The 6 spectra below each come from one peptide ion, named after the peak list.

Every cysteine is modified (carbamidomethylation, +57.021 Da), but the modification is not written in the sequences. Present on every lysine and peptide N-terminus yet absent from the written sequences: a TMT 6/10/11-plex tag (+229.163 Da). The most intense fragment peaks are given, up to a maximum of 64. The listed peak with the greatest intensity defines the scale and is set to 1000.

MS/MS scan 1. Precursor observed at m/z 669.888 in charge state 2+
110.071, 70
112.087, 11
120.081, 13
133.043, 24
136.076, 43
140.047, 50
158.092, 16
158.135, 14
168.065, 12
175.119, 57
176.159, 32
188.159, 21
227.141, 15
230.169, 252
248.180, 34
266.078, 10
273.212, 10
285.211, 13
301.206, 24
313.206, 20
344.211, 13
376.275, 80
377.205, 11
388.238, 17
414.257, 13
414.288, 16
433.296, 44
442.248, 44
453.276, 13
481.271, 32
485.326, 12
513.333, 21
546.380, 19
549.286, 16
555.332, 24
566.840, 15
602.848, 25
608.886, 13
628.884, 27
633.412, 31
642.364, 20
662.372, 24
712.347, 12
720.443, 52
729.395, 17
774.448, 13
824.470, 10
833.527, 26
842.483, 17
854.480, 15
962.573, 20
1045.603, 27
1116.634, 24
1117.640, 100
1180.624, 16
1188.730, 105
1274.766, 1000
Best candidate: M(+15.99)ELSSLGK
Confidence: 90%
Alternative assignments: none
Measured neutral mass: 1337.761 Da
Peak identities:
110.071, 70 ?
112.087, 11 ?
120.081, 13 ?
133.043, 24 ?
136.076, 43 ?
140.047, 50 ?
158.092, 16 ?
158.135, 14 ?
168.065, 12 ?
175.119, 57 ?
176.159, 32 ?
188.159, 21 ?
227.141, 15 ?
230.169, 252 tag ion
248.180, 34 ?
266.078, 10 ?
273.212, 10 ?
285.211, 13 ?
301.206, 24 ?
313.206, 20 ?
344.211, 13 ?
376.275, 80 y1
377.205, 11 b1
388.238, 17 ?
414.257, 13 ?
414.288, 16 ?
433.296, 44 y2
442.248, 44 b2-CH4SO
453.276, 13 ?
481.271, 32 ?
485.326, 12 ?
513.333, 21 ?
546.380, 19 y3
549.286, 16 ?
555.332, 24 b3-CH4SO
566.840, 15 ?
602.848, 25 ?
608.886, 13 ?
628.884, 27 ?
633.412, 31 y4
642.364, 20 b4-CH4SO
662.372, 24 ?
712.347, 12 ?
720.443, 52 y5
729.395, 17 b5-CH4SO
774.448, 13 ?
824.470, 10 ?
833.527, 26 y6
842.483, 17 b6-CH4SO
854.480, 15 ?
962.573, 20 y7
1045.603, 27 ?
1116.634, 24 ?
1117.640, 100 ?
1180.624, 16 ?
1188.730, 105 ?
1274.766, 1000 ?

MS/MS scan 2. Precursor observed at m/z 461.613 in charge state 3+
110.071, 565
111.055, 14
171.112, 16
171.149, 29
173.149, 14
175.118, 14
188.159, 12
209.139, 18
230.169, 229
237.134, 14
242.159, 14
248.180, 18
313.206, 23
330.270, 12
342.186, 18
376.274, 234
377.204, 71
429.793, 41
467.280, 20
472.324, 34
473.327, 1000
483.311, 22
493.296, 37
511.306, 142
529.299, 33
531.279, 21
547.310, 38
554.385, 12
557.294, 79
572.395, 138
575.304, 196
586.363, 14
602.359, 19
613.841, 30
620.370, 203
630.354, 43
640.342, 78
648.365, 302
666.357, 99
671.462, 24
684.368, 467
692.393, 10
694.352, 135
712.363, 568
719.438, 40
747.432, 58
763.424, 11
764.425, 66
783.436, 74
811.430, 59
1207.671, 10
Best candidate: M(+15.99)PTHVVPK
Confidence: 99%
Alternative assignments: none
Organism: Nematostella vectensis
Measured neutral mass: 1381.817 Da
Peak identities:
110.071, 565 immonium H
111.055, 14 ?
171.112, 16 ?
171.149, 29 ?
173.149, 14 ?
175.118, 14 ?
188.159, 12 ?
209.139, 18 internal HV-CO
230.169, 229 tag ion
237.134, 14 internal HV
242.159, 14 ?
248.180, 18 ?
313.206, 23 ?
330.270, 12 ?
342.186, 18 ?
376.274, 234 y1
377.204, 71 b1
429.793, 41 ?
467.280, 20 ?
472.324, 34 ?
473.327, 1000 y2
483.311, 22 ?
493.296, 37 ?
511.306, 142 b3-CH4SO
529.299, 33 ?
531.279, 21 ?
547.310, 38 a3
554.385, 12 y3-H2O
557.294, 79 b3-H2O
572.395, 138 y3
575.304, 196 b3
586.363, 14 ?
602.359, 19 ?
613.841, 30 ?
620.370, 203 ?
630.354, 43 ?
640.342, 78 ?
648.365, 302 b4-CH4SO
666.357, 99 ?
671.462, 24 y4
684.368, 467 a4
692.393, 10 ?
694.352, 135 b4-H2O
712.363, 568 b4
719.438, 40 ?
747.432, 58 b5-CH4SO
763.424, 11 ?
764.425, 66 ?
783.436, 74 a5
811.430, 59 b5
1207.671, 10 ?

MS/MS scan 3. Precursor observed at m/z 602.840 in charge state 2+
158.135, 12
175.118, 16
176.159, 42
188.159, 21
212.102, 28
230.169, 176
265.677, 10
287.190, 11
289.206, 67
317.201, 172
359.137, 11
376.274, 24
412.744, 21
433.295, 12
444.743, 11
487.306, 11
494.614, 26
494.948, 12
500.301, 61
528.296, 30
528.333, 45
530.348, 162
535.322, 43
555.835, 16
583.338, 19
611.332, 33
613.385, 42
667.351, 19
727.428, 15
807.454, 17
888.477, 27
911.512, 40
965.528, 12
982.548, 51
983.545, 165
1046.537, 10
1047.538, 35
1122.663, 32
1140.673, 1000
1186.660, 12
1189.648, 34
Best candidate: SPNM(+15.99)PGK
Confidence: 99%
Alternative assignments: none
Measured neutral mass: 1203.665 Da
Peak identities:
158.135, 12 ?
175.118, 16 ?
176.159, 42 ?
188.159, 21 ?
212.102, 28 ?
230.169, 176 tag ion
265.677, 10 ?
287.190, 11 ?
289.206, 67 a1
317.201, 172 b1
359.137, 11 internal PNM(+15.99)
376.274, 24 y1
412.744, 21 y6-CH4SO++
433.295, 12 y2
444.743, 11 y6++
487.306, 11 ?
494.614, 26 ?
494.948, 12 ?
500.301, 61 a3
528.296, 30 b3
528.333, 45 ?
530.348, 162 y3
535.322, 43 ?
555.835, 16 ?
583.338, 19 ?
611.332, 33 b4-CH4SO
613.385, 42 y4-CH4SO
667.351, 19 ?
727.428, 15 y5-CH4SO
807.454, 17 ?
888.477, 27 y6
911.512, 40 ?
965.528, 12 ?
982.548, 51 ?
983.545, 165 ?
1046.537, 10 ?
1047.538, 35 ?
1122.663, 32 ?
1140.673, 1000 ?
1186.660, 12 ?
1189.648, 34 ?

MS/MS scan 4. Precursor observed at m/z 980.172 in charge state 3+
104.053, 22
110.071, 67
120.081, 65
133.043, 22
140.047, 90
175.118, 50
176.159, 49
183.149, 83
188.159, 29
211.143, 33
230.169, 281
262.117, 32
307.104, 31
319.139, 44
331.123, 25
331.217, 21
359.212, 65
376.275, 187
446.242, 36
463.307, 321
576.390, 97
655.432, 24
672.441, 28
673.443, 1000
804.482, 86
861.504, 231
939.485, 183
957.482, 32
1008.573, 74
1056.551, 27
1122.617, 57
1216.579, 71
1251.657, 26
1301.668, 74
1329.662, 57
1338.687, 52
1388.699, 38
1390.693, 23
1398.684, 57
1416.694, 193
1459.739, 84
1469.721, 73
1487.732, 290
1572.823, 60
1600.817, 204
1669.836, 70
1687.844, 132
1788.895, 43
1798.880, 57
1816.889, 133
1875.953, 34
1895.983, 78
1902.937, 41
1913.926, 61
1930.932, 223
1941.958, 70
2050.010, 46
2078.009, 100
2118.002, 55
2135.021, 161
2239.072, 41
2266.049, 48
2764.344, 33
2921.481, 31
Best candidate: ESPREEVCLSALSENFGMPLSK
Confidence: 99%
Alternative assignments: none
Organism: Nematostella vectensis
Measured neutral mass: 2937.494 Da
Peak identities:
104.053, 22 immonium M
110.071, 67 ?
120.081, 65 immonium F
133.043, 22 immonium C(cam)
140.047, 90 ?
175.118, 50 ?
176.159, 49 ?
183.149, 83 internal PL-CO
188.159, 29 ?
211.143, 33 internal PL
230.169, 281 tag ion
262.117, 32 internal NF
307.104, 31 ?
319.139, 44 internal NFG
331.123, 25 internal SEN
331.217, 21 a1
359.212, 65 b1
376.275, 187 y1
446.242, 36 b2
463.307, 321 y2
576.390, 97 y3
655.432, 24 y4-H2O
672.441, 28 ?
673.443, 1000 y4
804.482, 86 y5
861.504, 231 y6
939.485, 183 ?
957.482, 32 b6
1008.573, 74 y7
1056.551, 27 b7
1122.617, 57 y8
1216.579, 71 b8
1251.657, 26 y9
1301.668, 74 a9
1329.662, 57 b9
1338.687, 52 y10
1388.699, 38 a10
1390.693, 23 ?
1398.684, 57 b10-H2O
1416.694, 193 b10
1459.739, 84 a11
1469.721, 73 b11-H2O
1487.732, 290 b11
1572.823, 60 a12
1600.817, 204 b12
1669.836, 70 b13-H2O
1687.844, 132 b13
1788.895, 43 a14
1798.880, 57 b14-H2O
1816.889, 133 b14
1875.953, 34 ?
1895.983, 78 ?
1902.937, 41 a15
1913.926, 61 ?
1930.932, 223 b15
1941.958, 70 ?
2050.010, 46 a16
2078.009, 100 b16
2118.002, 55 b17-NH3
2135.021, 161 b17
2239.072, 41 ?
2266.049, 48 b18
2764.344, 33 ?
2921.481, 31 ?

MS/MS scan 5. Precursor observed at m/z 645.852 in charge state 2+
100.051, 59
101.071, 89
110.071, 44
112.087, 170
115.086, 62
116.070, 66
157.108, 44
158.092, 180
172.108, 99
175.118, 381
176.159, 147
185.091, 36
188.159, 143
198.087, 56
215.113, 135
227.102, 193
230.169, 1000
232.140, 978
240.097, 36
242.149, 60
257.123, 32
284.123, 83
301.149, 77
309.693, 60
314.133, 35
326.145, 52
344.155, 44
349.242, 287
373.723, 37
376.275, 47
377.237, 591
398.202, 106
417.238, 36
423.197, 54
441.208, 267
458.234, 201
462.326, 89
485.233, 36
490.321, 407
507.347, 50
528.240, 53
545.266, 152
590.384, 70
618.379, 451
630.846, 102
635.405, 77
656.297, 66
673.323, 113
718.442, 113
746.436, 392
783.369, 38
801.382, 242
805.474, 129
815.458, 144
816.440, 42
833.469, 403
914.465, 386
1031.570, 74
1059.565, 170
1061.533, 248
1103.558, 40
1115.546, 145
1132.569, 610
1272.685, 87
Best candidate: FLQQSPEGR
Confidence: 99%
Alternative assignments: none
Organism: Nematostella vectensis
Measured neutral mass: 1289.689 Da
Peak identities:
100.051, 59 ?
101.071, 89 immonium Q
110.071, 44 ?
112.087, 170 immonium R-NH3
115.086, 62 ?
116.070, 66 ?
157.108, 44 y1-H2O
158.092, 180 y1-NH3
172.108, 99 ?
175.118, 381 y1
176.159, 147 ?
185.091, 36 internal SP
188.159, 143 ?
198.087, 56 ?
215.113, 135 y2-NH3
227.102, 193 internal PE
230.169, 1000 tag ion
232.140, 978 y2
240.097, 36 ?
242.149, 60 internal LQ
257.123, 32 internal QQ
284.123, 83 internal PEG
301.149, 77 ?
309.693, 60 ?
314.133, 35 internal SPE
326.145, 52 ?
344.155, 44 y3-NH3
349.242, 287 a1
373.723, 37 ?
376.275, 47 ?
377.237, 591 b1
398.202, 106 ?
417.238, 36 ?
423.197, 54 ?
441.208, 267 y4-NH3
458.234, 201 y4
462.326, 89 a2
485.233, 36 ?
490.321, 407 b2
507.347, 50 ?
528.240, 53 y5-NH3
545.266, 152 y5
590.384, 70 a3
618.379, 451 b3
630.846, 102 ?
635.405, 77 ?
656.297, 66 y6-NH3
673.323, 113 y6
718.442, 113 a4
746.436, 392 b4
783.369, 38 y7-H2O
801.382, 242 y7
805.474, 129 a5
815.458, 144 b5-H2O
816.440, 42 b5-NH3
833.469, 403 b5
914.465, 386 y8
1031.570, 74 a7
1059.565, 170 b7
1061.533, 248 ?
1103.558, 40 ?
1115.546, 145 ?
1132.569, 610 ?
1272.685, 87 ?

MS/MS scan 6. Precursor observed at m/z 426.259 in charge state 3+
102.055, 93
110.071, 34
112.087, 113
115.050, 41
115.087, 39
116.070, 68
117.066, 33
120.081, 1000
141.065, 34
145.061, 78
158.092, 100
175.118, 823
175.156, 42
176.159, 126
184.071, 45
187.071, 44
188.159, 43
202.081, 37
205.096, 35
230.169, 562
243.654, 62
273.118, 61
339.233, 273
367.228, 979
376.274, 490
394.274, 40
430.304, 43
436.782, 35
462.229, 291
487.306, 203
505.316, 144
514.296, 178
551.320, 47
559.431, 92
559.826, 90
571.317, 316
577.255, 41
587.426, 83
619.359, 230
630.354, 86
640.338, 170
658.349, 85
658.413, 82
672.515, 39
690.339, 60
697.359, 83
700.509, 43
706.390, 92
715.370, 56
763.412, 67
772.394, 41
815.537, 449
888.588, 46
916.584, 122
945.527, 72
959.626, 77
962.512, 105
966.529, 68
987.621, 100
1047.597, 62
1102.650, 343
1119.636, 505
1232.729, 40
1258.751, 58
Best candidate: KLDTADR
Confidence: 99%
Alternative assignments: none
Organism: Nematostella vectensis
Measured neutral mass: 1275.755 Da
Peak identities:
102.055, 93 ?
110.071, 34 ?
112.087, 113 immonium R-NH3
115.050, 41 ?
115.087, 39 ?
116.070, 68 ?
117.066, 33 ?
120.081, 1000 ?
141.065, 34 ?
145.061, 78 ?
158.092, 100 y1-NH3
175.118, 823 y1
175.156, 42 ?
176.159, 126 ?
184.071, 45 ?
187.071, 44 ?
188.159, 43 ?
202.081, 37 ?
205.096, 35 ?
230.169, 562 tag ion
243.654, 62 ?
273.118, 61 y2-NH3
339.233, 273 ?
367.228, 979 ?
376.274, 490 ?
394.274, 40 ?
430.304, 43 ?
436.782, 35 ?
462.229, 291 y4
487.306, 203 ?
505.316, 144 ?
514.296, 178 ?
551.320, 47 ?
559.431, 92 a1
559.826, 90 ?
571.317, 316 ?
577.255, 41 y5
587.426, 83 b1
619.359, 230 ?
630.354, 86 ?
640.338, 170 ?
658.349, 85 ?
658.413, 82 ?
672.515, 39 a2
690.339, 60 y6
697.359, 83 ?
700.509, 43 b2
706.390, 92 ?
715.370, 56 ?
763.412, 67 ?
772.394, 41 ?
815.537, 449 b3
888.588, 46 a4
916.584, 122 b4
945.527, 72 ?
959.626, 77 a5
962.512, 105 ?
966.529, 68 ?
987.621, 100 b5
1047.597, 62 ?
1102.650, 343 b6
1119.636, 505 ?
1232.729, 40 ?
1258.751, 58 ?

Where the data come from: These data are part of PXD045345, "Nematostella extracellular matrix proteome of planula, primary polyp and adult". Sample source (organism): Nematostella vectensis. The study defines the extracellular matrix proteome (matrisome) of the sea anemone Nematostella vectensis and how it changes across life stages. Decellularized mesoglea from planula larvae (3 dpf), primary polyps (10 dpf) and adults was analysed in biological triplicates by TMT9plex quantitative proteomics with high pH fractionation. Proteins were digested with trypsin. Measured on Q Exactive.